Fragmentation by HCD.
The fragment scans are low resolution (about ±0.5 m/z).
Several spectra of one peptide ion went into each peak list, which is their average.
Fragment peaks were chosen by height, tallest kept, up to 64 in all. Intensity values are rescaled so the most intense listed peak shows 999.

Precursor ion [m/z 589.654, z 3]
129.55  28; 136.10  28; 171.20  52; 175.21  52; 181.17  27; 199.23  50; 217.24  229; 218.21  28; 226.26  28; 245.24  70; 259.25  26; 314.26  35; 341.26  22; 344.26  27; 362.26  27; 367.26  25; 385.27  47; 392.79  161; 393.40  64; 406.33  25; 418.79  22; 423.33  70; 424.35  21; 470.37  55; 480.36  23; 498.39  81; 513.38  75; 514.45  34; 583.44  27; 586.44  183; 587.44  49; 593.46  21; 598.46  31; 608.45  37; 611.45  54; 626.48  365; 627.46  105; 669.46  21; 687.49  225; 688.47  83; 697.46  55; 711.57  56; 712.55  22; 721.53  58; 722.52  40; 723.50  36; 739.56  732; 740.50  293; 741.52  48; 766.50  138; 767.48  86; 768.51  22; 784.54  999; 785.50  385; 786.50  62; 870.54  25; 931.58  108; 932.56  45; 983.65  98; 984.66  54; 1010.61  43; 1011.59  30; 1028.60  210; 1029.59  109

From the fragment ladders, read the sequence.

In neutral form, the 3+ precursor at m/z 589.654 has a mass of 1765.940 Da.

We read the y series from the C-terminus, starting from water plus a proton (19.018):
y1 175.21: +156.19 = R
y3 423.33: +248.12 = possibly F + T, or M(+15.99) + T
y4 586.44: +163.11 = Y
y5 687.49: +101.05 = T
y6 784.54: +97.05 = P
y7 931.58: +147.04 = F
y8 1028.60: +97.02 = P
Delta mass, final y ion to intact peptide (MH+): 738.35 = an unread stretch

b ladder from the N-terminus, baseline proton = 1.007:
b2 226.26: +225.25 = possibly K/Q + P
b3 341.26: +115.00 = D
b5 513.38: +172.12 = possibly A + T, or D + G
b6 626.48: +113.10 = L/I
b7 739.56: +113.08 = L/I
b9 983.65: +244.09 = possibly D + E, or F + P, or L/I + M, or M(+15.99) + P

These singly charged ions give only part of the sequence: <225.25>D<172.12>LLPFPTY<248.12>R. I and L are not distinguished.

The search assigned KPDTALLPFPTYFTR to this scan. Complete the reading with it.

KP weighs 225.148, for the gap of 225.25.
TA weighs 172.085, for the gap of 172.12.
FT weighs 248.116, for the gap of 248.12.
Total: 1765.940 Da calculated, 1765.940 Da from the precursor.

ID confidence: secure
Fragment assignments: 175.21 -> y1, 423.33 -> y3, 586.44 -> y4, 687.49 -> y5, 344.26 -> y5 2+, 784.54 -> y6, 392.79 -> y6 2+, 931.58 -> y7, 1028.60 -> y8, 226.26 -> b2, 341.26 -> b3, 171.20 -> b3 2+, 513.38 -> b5, 626.48 -> b6, 739.56 -> b7, 983.65 -> b9, 259.25 -> y2-NH3, 406.33 -> y3-NH3, 669.46 -> y5-H2O, 766.50 -> y6-H2O, 1010.61 -> y8-H2O, 608.45 -> b6-H2O, 721.53 -> b7-H2O, 136.10 -> Y immonium, 514.45 -> b5 isotope, 587.44 -> y4 isotope, 627.46 -> b6 isotope, 688.47 -> y5 isotope, 740.50 -> b7 isotope, 785.50 -> y6 isotope, 932.56 -> y7 isotope, 984.66 -> b9 isotope, 1029.59 -> y8 isotope